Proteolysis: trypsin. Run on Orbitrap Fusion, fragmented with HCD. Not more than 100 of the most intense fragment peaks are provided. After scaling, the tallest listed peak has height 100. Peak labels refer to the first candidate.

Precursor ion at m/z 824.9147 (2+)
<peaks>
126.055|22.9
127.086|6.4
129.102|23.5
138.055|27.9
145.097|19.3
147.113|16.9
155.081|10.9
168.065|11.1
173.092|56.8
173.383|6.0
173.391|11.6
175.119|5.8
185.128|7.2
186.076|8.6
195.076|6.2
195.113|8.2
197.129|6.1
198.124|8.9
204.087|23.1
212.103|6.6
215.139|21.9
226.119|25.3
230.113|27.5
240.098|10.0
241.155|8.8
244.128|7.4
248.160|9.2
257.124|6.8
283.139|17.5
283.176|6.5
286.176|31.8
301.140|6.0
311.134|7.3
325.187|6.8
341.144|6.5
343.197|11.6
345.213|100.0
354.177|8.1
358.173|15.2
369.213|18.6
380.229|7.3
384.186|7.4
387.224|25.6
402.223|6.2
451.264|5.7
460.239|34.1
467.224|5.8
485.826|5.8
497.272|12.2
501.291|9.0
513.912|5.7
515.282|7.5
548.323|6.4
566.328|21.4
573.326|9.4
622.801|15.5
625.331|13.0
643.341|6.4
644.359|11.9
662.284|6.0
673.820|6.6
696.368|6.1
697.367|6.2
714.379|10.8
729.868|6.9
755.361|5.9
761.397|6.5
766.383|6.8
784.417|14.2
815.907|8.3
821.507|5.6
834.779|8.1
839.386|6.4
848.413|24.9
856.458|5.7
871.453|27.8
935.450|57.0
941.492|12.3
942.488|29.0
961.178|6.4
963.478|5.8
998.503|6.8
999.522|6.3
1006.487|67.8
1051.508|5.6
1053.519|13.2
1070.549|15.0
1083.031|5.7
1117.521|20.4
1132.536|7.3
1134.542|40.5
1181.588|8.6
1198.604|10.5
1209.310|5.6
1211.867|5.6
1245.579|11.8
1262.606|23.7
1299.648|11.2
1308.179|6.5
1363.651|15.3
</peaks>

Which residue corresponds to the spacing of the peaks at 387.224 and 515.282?
The spacing of 128.058 matches glutamine (Q), whose residue mass is 128.059.

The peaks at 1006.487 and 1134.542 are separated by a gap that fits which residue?
The spacing of 128.055 matches glutamine (Q), whose residue mass is 128.059.

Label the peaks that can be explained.
m/z 129.102: y1-H2O
m/z 145.097: a2
m/z 147.113: y1
m/z 155.081: b2-H2O
m/z 173.092: b2
m/z 185.128: int. AL
m/z 197.129: int. LT-H2O
m/z 212.103: int. TQ-H2O
m/z 215.139: int. LT
m/z 230.113: int. TQ
m/z 248.160: y2
m/z 257.124: int. QQ
m/z 286.176: b3
m/z 325.187: int. LTQ-H2O
m/z 343.197: int. LTQ
m/z 345.213: y3
m/z 358.173: int. TQQ
m/z 369.213: b4-H2O
m/z 387.224: b4
m/z 460.239: y4
m/z 497.272: b5-H2O
m/z 515.282: b5
m/z 573.326: y5
m/z 622.801: y12-H2O++
m/z 625.331: b6-H2O
m/z 643.341: b6
m/z 644.359: y6
m/z 673.820: y13-NH3++
m/z 696.368: b7-H2O
m/z 714.379: b7
m/z 729.868: y14-H2O++
m/z 784.417: y8-CH4SO
m/z 815.907: p-H2O++
m/z 848.413: y8
m/z 871.453: y9-CH4SO
m/z 935.450: y9
m/z 942.488: y10-CH4SO
m/z 1006.487: y10
m/z 1070.549: y11-CH4SO
m/z 1117.521: y11-NH3
m/z 1134.542: y11
m/z 1198.604: y12-CH4SO
m/z 1245.579: y12-NH3
m/z 1262.606: y12
m/z 1299.648: y13-CH4SO
m/z 1363.651: y13

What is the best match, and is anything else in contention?
TALTQQASGM[+15.9949]ALDPTK (99%)

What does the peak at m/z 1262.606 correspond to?
That's y12 at m/z 1262.606, in other words the last 12 residues (QQASGMALDPTK), charge 1+.

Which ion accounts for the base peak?
For m/z 345.213, the assignment is y3: the last 3 residues (PTK), charge 1+.

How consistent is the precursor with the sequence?
A theoretical m/z of 824.9142 puts the error at +0.6 ppm.